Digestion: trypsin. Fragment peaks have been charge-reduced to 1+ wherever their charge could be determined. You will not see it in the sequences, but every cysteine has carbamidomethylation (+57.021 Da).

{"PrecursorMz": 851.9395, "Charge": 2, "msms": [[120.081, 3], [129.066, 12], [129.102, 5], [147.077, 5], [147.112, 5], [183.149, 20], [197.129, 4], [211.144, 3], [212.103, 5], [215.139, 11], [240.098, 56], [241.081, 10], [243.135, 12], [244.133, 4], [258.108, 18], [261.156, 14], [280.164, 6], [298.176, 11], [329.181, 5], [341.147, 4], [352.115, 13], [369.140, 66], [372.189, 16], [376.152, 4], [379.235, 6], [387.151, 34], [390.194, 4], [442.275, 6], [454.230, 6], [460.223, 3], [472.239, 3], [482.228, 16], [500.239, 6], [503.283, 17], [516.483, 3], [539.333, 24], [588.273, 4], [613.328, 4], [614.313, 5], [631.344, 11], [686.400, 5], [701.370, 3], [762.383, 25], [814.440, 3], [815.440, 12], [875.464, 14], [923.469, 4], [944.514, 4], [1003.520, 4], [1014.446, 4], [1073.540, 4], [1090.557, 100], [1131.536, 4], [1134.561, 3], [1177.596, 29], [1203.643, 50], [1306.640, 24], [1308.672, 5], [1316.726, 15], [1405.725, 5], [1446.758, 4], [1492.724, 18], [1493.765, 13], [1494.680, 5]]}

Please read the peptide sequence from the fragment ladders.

Precursor m/z 851.9395 at 2+ works out to 1701.864 Da neutral mass.

y ladder from the C-terminus, baseline water + proton = 19.018:
y1 147.112: +128.094 = K
y2 261.156: +114.044 = N
y3 390.194: +129.038 = E
y4 503.283: +113.089 = L/I
y5 631.344: +128.061 = Q
y6 762.383: +131.039 = M
y7 875.464: +113.081 = L/I
y8 1003.520: +128.056 = Q
y9 1090.557: +87.037 = S
y10 1203.643: +113.086 = L/I
y11 1316.726: +113.083 = L/I
MH+ minus the last y ion: 386.15 = residues left unassigned

The b ions, taken from the N-terminus, build up from a proton (1.007):
b2 258.108: +257.101 = a gap consistent with A + W, or C(+57.02) + P, or E + Q
b3 387.151: +129.043 = E
b4 500.239: +113.088 = L/I

Putting the steps together: {257.101}ELLSQLMQLENK. This is not a full sequence. Read L as L or I.

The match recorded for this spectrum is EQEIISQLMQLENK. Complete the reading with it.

257.101 Da is EQ, whose residues add up to 257.101.
The whole peptide comes to 1701.861 Da, against 1701.864 measured.

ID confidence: 99%
Labelled peaks:
| m/z | ion |
|---|---|
| 129.102 | y1-H2O |
| 147.112 | y1 |
| 215.139 | int. EI-CO |
| 240.098 | b2-H2O |
| 241.081 | b2-NH3 |
| 243.135 | int. EI |
| 258.108 | b2 |
| 261.156 | y2 |
| 329.181 | int. ISQ |
| 369.140 | b3-H2O |
| 372.189 | y3-H2O |
| 387.151 | b3 |
| 390.194 | y3 |
| 460.223 | int. SQLM |
| 472.239 | a4 |
| 482.228 | b4-H2O |
| 500.239 | b4 |
| 503.283 | y4 |
| 614.313 | y5-NH3 |
| 631.344 | y5 |
| 762.383 | y6 |
| 875.464 | y7 |
| 1003.520 | y8 |
| 1073.540 | y9-NH3 |
| 1090.557 | y9 |
| 1203.643 | y10 |
| 1316.726 | y11 |